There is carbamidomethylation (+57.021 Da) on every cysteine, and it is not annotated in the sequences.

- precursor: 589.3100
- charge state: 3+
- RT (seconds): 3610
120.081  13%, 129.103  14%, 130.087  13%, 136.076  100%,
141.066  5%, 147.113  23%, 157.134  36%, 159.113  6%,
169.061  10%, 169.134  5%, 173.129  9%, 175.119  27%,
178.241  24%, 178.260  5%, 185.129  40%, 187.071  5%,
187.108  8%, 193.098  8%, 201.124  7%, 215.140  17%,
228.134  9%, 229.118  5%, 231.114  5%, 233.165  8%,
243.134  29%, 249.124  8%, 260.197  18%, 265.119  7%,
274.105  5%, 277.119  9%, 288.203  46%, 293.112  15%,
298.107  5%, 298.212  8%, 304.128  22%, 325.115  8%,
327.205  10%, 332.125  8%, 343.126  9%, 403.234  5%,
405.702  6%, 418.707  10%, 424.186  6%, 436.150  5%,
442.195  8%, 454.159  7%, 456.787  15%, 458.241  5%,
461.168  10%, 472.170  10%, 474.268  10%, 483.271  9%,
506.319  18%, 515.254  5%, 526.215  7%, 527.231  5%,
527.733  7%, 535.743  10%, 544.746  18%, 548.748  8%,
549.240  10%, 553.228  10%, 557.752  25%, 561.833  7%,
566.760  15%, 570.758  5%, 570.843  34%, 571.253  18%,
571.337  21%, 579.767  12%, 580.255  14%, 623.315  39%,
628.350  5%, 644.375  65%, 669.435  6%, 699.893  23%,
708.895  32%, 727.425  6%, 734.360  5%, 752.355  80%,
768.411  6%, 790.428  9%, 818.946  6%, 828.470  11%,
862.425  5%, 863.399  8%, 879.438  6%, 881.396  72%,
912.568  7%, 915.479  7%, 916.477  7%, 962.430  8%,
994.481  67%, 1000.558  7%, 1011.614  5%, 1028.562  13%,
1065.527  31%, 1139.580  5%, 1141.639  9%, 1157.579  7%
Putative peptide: EGYEFEVSRPQAIIK
How sure: 0.99
Alternative assignments: nothing close
Modifications: none | Theoretical neutral mass: 1764.9046 Da | Mass error: +2.0 ppm | Intensity explained: 30% | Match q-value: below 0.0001 | Measured neutral mass: 1764.908 Da
Annotation: 147.113 is y1 +K, 260.197 is y2 +I, 669.435 is y6, 912.568 is y8 +SR, 456.787 is y8++, 1011.614 is y9 +V, 506.319 is y9++, 570.843 is y10++ +E, 644.375 is y11++ +F, 708.895 is y12++ +E, 790.428 is y13++ +Y, 818.946 is y14++ +G, 187.071 is b2 +EG, 549.240 is b9++, 129.103 is y1-H2O, 130.087 is y1-NH3, 561.833 is y10-H2O++, 699.893 is y12-H2O++, 169.061 is b2-H2O, 332.125 is b3-H2O, 461.168 is b4-H2O, 120.081 is imm F, 136.076 is imm Y
Likely also present: LALEEGYDLR (2+, m/z 589.81): 175.119 is y1, 185.129 is b2, 288.203 is y2, 298.212 is b3, 623.315 is y5, 752.355 is y6, 881.396 is y7, 994.481 is y8, 1065.527 is y9

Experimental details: Organism(s): Moorella thermoacetica ATCC 39073. Recorded for this sample: strain: ATCC 39073. The protease used was trypsin. Mass spectrometer: Orbitrap Fusion Lumos. Fragmentation method: HCD.